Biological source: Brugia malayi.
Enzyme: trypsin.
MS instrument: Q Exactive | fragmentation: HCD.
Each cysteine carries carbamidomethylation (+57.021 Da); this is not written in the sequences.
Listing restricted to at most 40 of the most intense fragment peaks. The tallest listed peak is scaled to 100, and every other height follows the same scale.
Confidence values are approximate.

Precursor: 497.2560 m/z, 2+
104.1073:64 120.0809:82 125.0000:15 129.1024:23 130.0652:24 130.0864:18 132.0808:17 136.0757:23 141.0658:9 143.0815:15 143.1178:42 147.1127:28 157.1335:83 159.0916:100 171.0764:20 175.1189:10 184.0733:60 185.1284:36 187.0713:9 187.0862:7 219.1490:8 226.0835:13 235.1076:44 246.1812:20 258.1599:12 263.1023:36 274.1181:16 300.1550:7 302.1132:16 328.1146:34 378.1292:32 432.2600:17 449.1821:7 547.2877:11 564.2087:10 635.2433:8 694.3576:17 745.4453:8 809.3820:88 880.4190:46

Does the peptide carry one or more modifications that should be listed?
No, there is none to report.

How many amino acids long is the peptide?
Length: 8 residues.

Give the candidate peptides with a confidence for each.
1) LADFDWVK: 0.99

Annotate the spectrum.
120.0809 is imm. F, 129.1024 is y1-18, 130.0864 is y1-17, 147.1127 is y1, 157.1335 is a2, 159.0916 is imm. W, 185.1284 is b2, 187.0713 is int. AD, 235.1076 is int. DF-28, 246.1812 is y2, 263.1023 is int. DF, 274.1181 is int. DW-28, 300.1550 is b3, 302.1132 is int. DW, 378.1292 is int. DFD, 432.2600 is y3, 449.1821 is int. FDW, 547.2877 is y4, 564.2087 is int. DFDW, 694.3576 is y5, 809.3820 is y6, 880.4190 is y7

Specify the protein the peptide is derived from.
BMA-ATAD-3, isoform a (Bma-atad-3, A0A1P6C0U4), residues 507 to 514.

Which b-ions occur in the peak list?
b2 and b3.

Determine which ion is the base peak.
The ion observed at m/z 159.0916 is imm. W. It represents the immonium ion of tryptophan.